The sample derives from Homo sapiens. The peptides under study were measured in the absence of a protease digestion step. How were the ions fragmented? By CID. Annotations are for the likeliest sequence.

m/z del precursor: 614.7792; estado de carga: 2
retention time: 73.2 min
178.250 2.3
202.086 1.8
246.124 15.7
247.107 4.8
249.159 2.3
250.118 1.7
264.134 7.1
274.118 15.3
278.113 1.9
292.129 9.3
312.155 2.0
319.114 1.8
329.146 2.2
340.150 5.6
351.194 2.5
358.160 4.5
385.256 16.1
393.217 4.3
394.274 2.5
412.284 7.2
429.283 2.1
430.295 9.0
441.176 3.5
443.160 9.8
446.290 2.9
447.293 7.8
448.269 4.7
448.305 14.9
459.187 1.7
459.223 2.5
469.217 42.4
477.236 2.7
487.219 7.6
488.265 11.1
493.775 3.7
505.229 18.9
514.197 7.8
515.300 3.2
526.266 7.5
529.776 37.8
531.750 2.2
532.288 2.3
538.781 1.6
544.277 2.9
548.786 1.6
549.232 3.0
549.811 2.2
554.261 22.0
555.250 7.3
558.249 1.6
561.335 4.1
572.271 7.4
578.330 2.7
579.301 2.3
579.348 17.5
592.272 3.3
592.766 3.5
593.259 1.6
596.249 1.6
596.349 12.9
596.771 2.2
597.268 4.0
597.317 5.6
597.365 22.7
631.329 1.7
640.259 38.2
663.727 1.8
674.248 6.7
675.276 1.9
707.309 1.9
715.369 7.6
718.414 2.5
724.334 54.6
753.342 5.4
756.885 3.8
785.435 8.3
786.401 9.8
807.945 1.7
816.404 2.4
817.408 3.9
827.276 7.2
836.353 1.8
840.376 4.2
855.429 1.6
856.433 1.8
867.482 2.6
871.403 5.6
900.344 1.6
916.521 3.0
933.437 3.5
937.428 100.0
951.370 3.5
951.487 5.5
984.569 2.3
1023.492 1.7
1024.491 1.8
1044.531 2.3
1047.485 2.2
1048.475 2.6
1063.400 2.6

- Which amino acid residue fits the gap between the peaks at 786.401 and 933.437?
  The residue mass of methionine (M) with oxidation is 147.035, which matches the gap of 147.036.

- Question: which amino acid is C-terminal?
  Tyrosine (Y).

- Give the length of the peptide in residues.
  10 amino acid residues.

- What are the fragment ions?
  278.113 is y2-H2O; 340.150 is b3-H2O; 358.160 is b3; 443.160 is y3; 477.236 is a4; 487.219 is b4-H2O; 505.229 is b4; 514.197 is y4; 707.309 is y6-NH3; 715.369 is b6; 724.334 is y6; 786.401 is b7; 871.403 is y7; 933.437 is b8; 1047.485 is b9

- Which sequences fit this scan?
  EEVFPLAM[Oxidation]NY
Conf.: near certain
Could also be: nothing close